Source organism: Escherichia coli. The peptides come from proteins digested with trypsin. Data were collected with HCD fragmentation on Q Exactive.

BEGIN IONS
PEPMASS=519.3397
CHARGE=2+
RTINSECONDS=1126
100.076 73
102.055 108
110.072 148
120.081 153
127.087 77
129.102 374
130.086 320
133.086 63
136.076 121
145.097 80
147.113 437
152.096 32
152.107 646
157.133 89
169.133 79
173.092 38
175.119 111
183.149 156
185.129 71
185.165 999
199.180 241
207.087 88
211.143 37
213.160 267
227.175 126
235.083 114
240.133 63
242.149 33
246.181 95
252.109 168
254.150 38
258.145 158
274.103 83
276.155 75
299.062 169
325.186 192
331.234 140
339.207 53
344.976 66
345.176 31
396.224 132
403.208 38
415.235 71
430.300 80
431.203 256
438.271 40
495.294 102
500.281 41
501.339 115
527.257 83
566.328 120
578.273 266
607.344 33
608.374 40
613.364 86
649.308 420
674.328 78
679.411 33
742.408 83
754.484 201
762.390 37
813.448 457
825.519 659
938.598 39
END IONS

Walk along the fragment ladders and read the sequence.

With m/z 519.3397 and charge 2+, the precursor has a neutral mass of 1036.665 Da.

Here is the y series, read from the C-terminus and starting from water plus a proton (19.018):
y1 147.113: +128.095 = K
y3 331.234: +184.121 = a gap, perhaps A + L/I
y4 430.300: +99.066 = V
y5 501.339: +71.039 = A
y7 754.484: +253.145 = a gap, perhaps P + R
y8 825.519: +71.035 = A
y9 938.598: +113.079 = L/I
The gap from the last y ion to the whole peptide (MH+) is 99.07, which corresponds to V

b ions read from the N-terminal end; the starting point is a proton (1.007):
b2 213.160: +212.153 = a gap, perhaps L/I + V
b ion 608.374: +395.214 = a gap that this step does not resolve

Partial sequence: VLA[253.145]AV[184.121]K. Mass does not tell L from I, so L stands for either.

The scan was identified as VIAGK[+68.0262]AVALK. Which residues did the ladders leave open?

253.145 Da is GK[+68.0262], whose residues add up to 253.143.
184.121 Da is AL, whose residues add up to 184.121.
Calculated mass 1036.664 Da; observed 1036.665 Da.

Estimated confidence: good
Assignments: 129.102 -> y1-H2O | 130.086 -> y1-NH3 | 147.113 -> y1 | 185.165 -> a2 | 213.160 -> b2 | 242.149 -> IAG internal | 325.186 -> AGK[+68.0262] internal | 331.234 -> y3 | 396.224 -> AGK[+68.0262]A internal | 430.300 -> y4 | 438.271 -> IAGK[+68.0262] internal | 501.339 -> y5 | 608.374 -> b6 | 754.484 -> y7 | 825.519 -> y8 | 938.598 -> y9